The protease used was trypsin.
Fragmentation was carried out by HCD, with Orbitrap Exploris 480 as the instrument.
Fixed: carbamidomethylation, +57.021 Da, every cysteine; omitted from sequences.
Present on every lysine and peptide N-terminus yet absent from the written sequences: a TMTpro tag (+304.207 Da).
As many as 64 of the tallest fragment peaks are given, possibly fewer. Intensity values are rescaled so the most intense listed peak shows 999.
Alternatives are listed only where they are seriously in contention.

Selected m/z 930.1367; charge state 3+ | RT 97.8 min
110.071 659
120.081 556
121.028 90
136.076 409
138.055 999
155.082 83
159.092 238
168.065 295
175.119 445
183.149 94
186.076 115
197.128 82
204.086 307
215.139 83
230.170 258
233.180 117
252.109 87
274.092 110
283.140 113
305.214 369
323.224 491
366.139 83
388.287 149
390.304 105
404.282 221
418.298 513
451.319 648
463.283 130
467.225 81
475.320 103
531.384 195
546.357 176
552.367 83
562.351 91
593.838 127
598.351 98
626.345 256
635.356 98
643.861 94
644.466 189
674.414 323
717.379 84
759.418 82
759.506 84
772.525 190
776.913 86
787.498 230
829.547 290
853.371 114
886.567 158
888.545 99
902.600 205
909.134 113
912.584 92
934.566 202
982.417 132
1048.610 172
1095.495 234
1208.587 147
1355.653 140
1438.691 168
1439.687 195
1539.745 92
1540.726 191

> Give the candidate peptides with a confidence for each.
LQQLFNHTM[Oxidation]FILEQEEYQ[Deamidated]R
Confidence in the match: 95%

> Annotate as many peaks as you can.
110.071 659 Imm-H
120.081 556 Imm-F
121.028 90 none
136.076 409 Imm-Y
138.055 999 none
155.082 83 none
159.092 238 none
168.065 295 none
175.119 445 y1
183.149 94 none
186.076 115 none
197.128 82 none
204.086 307 none
215.139 83 none
230.170 258 none
233.180 117 none
252.109 87 none
274.092 110 none
283.140 113 none
305.214 369 whole tag
323.224 491 none
366.139 83 none
388.287 149 none
390.304 105 a1
404.282 221 none
418.298 513 b1
451.319 648 none
463.283 130 none
467.225 81 y3
475.320 103 none
531.384 195 none
546.357 176 b2
552.367 83 none
562.351 91 none
593.838 127 none
598.351 98 none
626.345 256 none
635.356 98 none
643.861 94 b8²⁺
644.466 189 none
674.414 323 b3
717.379 84 b9²⁺
759.418 82 none
759.506 84 a4
772.525 190 none
776.913 86 none
787.498 230 b4
829.547 290 none
853.371 114 y6
886.567 158 none
888.545 99 none
902.600 205 none
909.134 113 none
912.584 92 none
934.566 202 b5
982.417 132 y7
1048.610 172 b6
1095.495 234 y8
1208.587 147 y9
1355.653 140 y10
1438.691 168 y11-CH4SO
1439.687 195 y11-CH4SO M+1
1539.745 92 none
1540.726 191 none

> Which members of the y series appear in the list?
y1, y3, y6, y7, y8, y9 and y10.

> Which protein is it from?
Myosin-10 (MYH10, P35580), residues 483 to 501; the same sequence is also encoded elsewhere (other genes: 2).

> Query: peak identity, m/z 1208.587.
m/z 1208.587 is due to y9, that is, the last 9 residues (ILEQEEYQR), charge 1+.

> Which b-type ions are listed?
b1, b2, b3, b4, b5, b6, b8 and b9.